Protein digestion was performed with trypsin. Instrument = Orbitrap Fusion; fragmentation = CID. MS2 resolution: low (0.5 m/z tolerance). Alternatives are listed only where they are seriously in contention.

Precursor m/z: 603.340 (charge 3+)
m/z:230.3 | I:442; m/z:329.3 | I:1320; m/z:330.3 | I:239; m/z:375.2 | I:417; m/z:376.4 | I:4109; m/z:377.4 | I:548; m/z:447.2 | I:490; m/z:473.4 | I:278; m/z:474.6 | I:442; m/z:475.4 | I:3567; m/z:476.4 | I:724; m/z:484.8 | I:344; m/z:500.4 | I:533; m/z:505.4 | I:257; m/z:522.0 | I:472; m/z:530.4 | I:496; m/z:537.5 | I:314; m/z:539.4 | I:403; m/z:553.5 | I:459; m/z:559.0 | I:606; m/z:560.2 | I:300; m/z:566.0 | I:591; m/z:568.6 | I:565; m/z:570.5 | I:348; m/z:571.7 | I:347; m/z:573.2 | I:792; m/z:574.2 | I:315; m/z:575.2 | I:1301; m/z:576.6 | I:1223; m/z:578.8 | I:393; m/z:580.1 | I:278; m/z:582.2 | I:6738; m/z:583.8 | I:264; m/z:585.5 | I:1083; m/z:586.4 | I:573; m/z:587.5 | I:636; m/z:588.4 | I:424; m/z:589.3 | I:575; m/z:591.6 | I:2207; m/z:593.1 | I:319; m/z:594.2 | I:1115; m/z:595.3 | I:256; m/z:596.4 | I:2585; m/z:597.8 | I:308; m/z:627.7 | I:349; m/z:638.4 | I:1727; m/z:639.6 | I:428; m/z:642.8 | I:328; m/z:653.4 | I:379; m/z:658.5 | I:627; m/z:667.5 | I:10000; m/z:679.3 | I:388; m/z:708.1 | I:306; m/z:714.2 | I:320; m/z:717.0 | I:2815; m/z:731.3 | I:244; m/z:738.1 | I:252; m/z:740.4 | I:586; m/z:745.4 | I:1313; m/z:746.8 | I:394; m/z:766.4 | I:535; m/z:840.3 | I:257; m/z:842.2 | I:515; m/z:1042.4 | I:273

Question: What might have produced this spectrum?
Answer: [TMT6plex]-VPGLPM[Oxidation]SDQYVK[TMT6plex]
Conf.: near certain, 99%

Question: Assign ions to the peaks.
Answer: y1 376.4; y2 475.4; y3 638.4; y4 766.4; y6++ 484.8; y11++ 740.4; b1 329.3; b4 596.4; b10++ 667.5; b11++ 717.0; y1 isotope 377.4; y2 isotope 476.4; y3 isotope 639.6